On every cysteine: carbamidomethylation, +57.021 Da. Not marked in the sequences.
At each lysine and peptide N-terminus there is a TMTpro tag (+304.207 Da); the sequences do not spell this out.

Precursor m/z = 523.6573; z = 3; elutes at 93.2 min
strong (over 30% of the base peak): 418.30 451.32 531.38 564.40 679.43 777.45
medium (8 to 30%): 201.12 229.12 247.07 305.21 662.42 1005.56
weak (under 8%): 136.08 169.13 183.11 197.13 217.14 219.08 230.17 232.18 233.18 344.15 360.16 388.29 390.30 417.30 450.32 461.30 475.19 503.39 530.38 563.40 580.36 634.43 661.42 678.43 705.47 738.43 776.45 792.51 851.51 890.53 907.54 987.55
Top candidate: LLMDIDLK (secure)
Modified residues: only the fixed ones
Molecular formula: C59[13C]14H127N11[15N]4O19S
Calculated mass: 1567.9504 Da
Precursor mass error: -0.2 ppm
Share of listed intensity explained: 92%
Bonds covered: 7 of 7
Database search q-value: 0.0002
Protein: Vacuolar protein sorting 13 homolog C (Vps13c, A0A8I5ZMR7)
Neutral mass: 1567.950 Da
Annotated peaks: 201.12 [int(DI-CO)], 219.08 [int(MD-CO)], 229.12 [int(DI)], 247.07 [int(MD)], 305.21 [tag ion], 344.15 [int(DID)], 360.16 [int(LMD)], 390.30 [a1], 418.30 [b1], 451.32 [y1], 475.19 [int(MDID)], 503.39 [a2], 531.38 [b2], 564.40 [y2], 634.43 [a3], 661.42 [y3-H2O], 662.42 [b3], 679.43 [y3], 777.45 [b4], 792.51 [y4], 890.53 [b5], 907.54 [y5], 987.55 [b6-H2O], 1005.56 [b6]

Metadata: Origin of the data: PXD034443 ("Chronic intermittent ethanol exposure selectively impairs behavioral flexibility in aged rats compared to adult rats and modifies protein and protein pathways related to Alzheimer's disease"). Biological source: Rattus norvegicus. The sample: material: hippocampus; time: young adult (8 weeks old at start); tmt mix: ethanol gavage and water gavage rats; fraction: 12. enzyme=trypsin. Spectrometer: Q Exactive HF.